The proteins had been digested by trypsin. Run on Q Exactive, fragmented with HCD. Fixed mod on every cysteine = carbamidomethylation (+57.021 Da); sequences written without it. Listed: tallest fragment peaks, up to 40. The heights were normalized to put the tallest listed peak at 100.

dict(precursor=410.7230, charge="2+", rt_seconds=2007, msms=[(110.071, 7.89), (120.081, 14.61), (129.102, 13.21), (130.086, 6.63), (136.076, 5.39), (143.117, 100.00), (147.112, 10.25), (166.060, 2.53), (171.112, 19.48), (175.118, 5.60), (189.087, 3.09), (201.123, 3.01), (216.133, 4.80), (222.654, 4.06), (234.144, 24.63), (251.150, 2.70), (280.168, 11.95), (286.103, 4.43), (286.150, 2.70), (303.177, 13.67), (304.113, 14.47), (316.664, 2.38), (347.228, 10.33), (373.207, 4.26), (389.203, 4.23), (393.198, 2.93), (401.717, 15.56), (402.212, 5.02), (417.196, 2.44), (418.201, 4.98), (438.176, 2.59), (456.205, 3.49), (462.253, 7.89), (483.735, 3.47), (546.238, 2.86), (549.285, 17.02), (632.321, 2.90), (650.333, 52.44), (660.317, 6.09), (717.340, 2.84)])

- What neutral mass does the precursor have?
  The calculation (m/z − 1.00728) × 2 returns 819.431 Da.

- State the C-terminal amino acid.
  Lysine, written K.

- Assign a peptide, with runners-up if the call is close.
  1. GLTSDISK	99%

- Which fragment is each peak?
  129.102 is y1-H2O, 130.086 is y1-NH3, 143.117 is a2, 147.112 is y1, 171.112 is b2, 189.087 is TS internal, 201.123 is IS internal, 216.133 is y2-H2O, 234.144 is y2, 286.103 is TSD-H2O internal, 304.113 is TSD internal, 316.664 is y6-H2O^2, 347.228 is y3, 373.207 is y7-H2O^2, 401.717 is prec-H2O^2, 402.212 is prec-NH3^2, 417.196 is LTSD internal, 456.205 is b5-H2O, 462.253 is y4, 549.285 is y5, 632.321 is y6-H2O, 650.333 is y6